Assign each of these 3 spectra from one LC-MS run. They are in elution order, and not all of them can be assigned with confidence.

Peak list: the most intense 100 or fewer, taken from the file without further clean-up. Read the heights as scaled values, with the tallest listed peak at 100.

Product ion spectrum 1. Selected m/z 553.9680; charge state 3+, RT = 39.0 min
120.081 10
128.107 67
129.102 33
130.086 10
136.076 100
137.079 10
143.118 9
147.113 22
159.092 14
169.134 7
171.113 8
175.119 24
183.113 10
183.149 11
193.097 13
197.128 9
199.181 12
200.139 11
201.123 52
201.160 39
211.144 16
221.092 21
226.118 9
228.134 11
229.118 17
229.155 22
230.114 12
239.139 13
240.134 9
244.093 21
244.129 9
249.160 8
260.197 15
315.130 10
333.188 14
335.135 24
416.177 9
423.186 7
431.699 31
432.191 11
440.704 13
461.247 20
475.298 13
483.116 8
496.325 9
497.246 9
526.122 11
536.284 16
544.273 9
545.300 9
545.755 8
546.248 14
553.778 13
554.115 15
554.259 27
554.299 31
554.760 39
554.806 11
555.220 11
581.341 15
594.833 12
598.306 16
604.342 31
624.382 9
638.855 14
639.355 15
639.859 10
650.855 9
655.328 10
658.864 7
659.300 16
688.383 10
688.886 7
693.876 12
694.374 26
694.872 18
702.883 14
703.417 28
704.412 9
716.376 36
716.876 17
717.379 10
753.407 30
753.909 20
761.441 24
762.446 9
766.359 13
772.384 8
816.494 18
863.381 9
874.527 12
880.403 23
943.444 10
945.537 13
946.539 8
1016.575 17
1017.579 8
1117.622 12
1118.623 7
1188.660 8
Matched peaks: none
Likeliest peptide: no peptide assigned

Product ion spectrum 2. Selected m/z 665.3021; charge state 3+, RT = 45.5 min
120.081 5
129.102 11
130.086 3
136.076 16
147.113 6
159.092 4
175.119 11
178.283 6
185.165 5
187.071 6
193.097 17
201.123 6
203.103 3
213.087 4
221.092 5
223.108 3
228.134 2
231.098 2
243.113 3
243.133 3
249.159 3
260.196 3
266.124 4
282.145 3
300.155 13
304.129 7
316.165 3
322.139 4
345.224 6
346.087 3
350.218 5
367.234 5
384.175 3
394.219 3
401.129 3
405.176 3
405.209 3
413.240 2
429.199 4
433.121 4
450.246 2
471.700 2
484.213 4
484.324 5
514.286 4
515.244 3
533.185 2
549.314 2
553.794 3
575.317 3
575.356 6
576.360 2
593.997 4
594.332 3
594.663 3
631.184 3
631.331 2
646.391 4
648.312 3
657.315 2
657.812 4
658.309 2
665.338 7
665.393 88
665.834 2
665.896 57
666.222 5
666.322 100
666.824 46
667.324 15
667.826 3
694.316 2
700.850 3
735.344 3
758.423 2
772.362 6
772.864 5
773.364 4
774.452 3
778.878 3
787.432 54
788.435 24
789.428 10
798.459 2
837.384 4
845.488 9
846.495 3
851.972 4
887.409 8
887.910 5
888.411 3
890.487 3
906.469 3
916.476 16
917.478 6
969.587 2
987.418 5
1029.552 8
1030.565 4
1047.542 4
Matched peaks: none
Likeliest peptide: unknown

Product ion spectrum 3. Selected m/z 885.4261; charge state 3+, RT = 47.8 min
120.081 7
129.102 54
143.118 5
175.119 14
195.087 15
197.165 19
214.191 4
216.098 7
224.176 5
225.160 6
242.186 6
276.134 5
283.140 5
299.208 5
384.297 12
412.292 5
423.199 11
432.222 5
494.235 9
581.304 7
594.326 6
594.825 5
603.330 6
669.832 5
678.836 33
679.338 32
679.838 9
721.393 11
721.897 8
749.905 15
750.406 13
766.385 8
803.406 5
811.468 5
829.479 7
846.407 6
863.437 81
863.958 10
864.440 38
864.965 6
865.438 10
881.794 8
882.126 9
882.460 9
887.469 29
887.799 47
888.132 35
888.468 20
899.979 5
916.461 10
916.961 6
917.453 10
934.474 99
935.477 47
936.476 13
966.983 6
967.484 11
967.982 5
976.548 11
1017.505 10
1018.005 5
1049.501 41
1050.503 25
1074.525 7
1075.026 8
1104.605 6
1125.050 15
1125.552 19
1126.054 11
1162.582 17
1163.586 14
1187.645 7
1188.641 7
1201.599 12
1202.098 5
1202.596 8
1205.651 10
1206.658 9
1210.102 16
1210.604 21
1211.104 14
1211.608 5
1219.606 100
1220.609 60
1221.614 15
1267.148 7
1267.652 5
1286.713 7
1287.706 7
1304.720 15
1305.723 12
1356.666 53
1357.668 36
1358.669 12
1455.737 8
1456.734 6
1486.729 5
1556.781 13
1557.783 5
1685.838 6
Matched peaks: none
Likeliest peptide: no peptide assigned

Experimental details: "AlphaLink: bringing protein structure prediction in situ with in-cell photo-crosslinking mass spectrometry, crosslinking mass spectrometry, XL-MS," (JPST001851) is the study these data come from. Sample species: Escherichia coli. Photo-leucine labelled E. coli UV-crosslinked in cells; membrane enrichment, SDS-PAGE in-gel trypsin digestion, SCX then SEC fractionation; C18 nanoLC on Orbitrap Fusion Lumos, DDA, decision-tree HCD, Orbitrap MS2. Recorded for this sample: run type: fraction series; strain: K12; material: cells; treatment: photo-leucine labelling and in-cell UV crosslinking; dose: 0.75 mM photo-leucine; time: 22 h growth; medium: M9 minimal medium with 0.2% glucose; extract: membrane fraction, crosslinked peptides enriched by SCX and SEC; fraction: SCX20_SEC10. The digestion used trypsin. Instrument = Orbitrap Fusion Lumos.